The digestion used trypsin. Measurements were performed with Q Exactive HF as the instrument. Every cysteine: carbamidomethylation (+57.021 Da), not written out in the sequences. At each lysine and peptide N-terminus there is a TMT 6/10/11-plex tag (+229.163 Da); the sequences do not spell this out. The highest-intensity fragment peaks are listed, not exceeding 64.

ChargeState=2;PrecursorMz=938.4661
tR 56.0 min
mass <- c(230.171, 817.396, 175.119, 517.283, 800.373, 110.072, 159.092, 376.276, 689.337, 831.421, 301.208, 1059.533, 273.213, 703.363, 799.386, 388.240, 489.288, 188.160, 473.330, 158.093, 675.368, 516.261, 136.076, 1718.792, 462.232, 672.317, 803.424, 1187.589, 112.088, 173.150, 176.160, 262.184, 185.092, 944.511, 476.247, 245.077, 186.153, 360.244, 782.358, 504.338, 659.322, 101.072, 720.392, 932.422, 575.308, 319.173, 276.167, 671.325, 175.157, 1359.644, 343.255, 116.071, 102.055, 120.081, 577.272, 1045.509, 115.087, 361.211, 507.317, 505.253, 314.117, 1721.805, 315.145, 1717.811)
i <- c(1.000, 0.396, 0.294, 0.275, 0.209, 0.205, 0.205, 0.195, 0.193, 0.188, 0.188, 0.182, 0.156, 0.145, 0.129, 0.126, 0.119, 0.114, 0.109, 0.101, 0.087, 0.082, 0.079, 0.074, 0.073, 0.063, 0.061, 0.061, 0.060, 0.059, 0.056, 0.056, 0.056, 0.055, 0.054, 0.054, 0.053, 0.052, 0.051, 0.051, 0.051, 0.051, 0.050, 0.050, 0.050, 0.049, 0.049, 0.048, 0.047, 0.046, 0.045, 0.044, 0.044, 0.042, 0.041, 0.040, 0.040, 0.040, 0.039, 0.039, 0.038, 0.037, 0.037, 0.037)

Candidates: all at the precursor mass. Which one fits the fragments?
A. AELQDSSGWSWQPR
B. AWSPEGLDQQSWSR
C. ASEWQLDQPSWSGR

C, namely ASEWQLDQPSWSGR. The b and y ion matches total 2 for A, 2 for B and 16 for C.

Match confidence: 99%
What each peak is: imm(Q) = 101.07, imm(E) = 102.06, imm(R-NH3) = 112.09, y1-NH3 = 158.09, imm(W) = 159.09, y1 = 175.12, int. PS = 185.09, cleaved tag = 230.17, a1 = 273.21, b1 = 301.21, int. WQ = 315.15, y3 = 319.17, a2 = 360.24, b2 = 388.24, a3 = 489.29, y4 = 505.25, b3 = 517.28, y6-H2O = 671.33, y6-NH3 = 672.32, a4 = 675.37, y6 = 689.34, b4 = 703.36, y7-H2O = 799.39, y7-NH3 = 800.37, a5 = 803.42, y7 = 817.40, b5 = 831.42, y8 = 932.42, b6 = 944.51, y9 = 1045.51, b7 = 1059.53, b8 = 1187.59, y11 = 1359.64